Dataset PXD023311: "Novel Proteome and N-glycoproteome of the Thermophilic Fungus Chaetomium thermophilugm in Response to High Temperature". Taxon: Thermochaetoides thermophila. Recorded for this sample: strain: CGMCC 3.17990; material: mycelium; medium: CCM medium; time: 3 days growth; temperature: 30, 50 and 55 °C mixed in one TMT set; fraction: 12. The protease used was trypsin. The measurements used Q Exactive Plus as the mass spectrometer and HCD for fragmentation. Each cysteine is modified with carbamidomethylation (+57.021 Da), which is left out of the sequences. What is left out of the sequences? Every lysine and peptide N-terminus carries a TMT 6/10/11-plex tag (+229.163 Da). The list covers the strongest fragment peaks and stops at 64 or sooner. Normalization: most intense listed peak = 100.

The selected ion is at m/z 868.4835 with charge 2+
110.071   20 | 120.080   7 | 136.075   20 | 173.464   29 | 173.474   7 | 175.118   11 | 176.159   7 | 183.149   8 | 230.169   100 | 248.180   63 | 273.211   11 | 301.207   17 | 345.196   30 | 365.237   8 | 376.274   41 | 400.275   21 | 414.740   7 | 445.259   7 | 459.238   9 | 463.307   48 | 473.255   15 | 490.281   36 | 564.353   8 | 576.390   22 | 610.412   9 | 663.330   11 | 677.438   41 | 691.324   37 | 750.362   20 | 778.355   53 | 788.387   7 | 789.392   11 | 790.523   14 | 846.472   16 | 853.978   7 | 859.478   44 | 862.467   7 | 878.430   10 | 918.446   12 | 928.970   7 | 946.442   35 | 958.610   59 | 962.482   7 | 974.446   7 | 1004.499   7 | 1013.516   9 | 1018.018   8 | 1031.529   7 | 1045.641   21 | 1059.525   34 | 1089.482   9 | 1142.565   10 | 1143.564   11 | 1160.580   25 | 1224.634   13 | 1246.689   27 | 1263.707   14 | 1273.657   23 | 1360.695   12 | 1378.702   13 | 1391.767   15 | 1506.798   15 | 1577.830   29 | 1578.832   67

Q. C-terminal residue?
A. K, lysine.

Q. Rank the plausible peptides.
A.
1. DQW(diox)SPALTISK	high, 90%

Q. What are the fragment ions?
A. whole tag 230.169; b1 345.196; y1 376.274; a2 445.259; y2 463.307; b2 473.255; y3 576.390; a3 663.330; y4 677.438; b3 691.324; a4 750.362; b4 778.355; y5 790.523; parent-H2O 2+ 859.478; a6 918.446; b6 946.442; y7 958.610; a7 1031.529; y8 1045.641; b7 1059.525; b8-H2O 1142.565; b8-H2O isotope 1143.564; b8 1160.580; y9-NH3 1246.689; y9 1263.707; b9 1273.657; b10 1360.695; y10 1391.767

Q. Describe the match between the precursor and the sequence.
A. Theoretical m/z 868.4852; mass error -1.9 ppm.

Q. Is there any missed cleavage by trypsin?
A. Zero missed sites.

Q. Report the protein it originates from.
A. Ubiquitin-conjugating enzyme E2-16 kDa (CTHT_0016670, G0S2B7, Chaetomium thermophilum), residues 91 to 101.

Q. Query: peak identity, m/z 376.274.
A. m/z: 376.274 | Ion: y1 | Description: the last residue (K), charge 1+